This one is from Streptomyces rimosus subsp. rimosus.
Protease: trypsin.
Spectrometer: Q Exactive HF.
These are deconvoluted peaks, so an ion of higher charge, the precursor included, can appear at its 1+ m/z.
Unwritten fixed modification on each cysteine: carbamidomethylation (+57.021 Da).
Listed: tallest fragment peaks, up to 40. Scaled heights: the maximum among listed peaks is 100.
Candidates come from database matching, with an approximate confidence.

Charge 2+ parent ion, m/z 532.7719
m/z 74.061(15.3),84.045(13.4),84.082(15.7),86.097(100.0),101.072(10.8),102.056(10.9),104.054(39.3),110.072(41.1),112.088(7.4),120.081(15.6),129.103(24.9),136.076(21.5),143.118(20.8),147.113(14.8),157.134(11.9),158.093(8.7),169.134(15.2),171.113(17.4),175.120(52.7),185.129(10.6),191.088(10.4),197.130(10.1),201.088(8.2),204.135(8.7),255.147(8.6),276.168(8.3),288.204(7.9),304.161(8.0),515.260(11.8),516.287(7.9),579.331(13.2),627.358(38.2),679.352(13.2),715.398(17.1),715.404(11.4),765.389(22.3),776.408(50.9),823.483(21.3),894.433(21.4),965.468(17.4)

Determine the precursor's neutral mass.
Using (m/z − 1.00728) × 2, the mass is 1063.529 Da.

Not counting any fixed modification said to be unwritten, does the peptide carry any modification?
No, none.

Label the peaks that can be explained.
m/z 175.12: y1 +R
m/z 579.33: y5
m/z 765.39: y7 +GE
m/z 894.43: y8 +E
m/z 965.47: y9 +A
m/z 171.11: b2 +VA
m/z 158.09: y1-NH3
m/z 143.12: a2
m/z 84.05: imm. E-H2O
m/z 86.10: imm. L/I
m/z 102.06: imm. E
m/z 112.09: imm. R-NH3
m/z 120.08: imm. F

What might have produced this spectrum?
VAEGESGLFR
Match probability: 99%
Lower-ranked matches: none in contention

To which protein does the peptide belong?
Diacetyl reductase [(S)-acetoin forming] (budC2, A0ABY3ZG35), residues 242 to 251.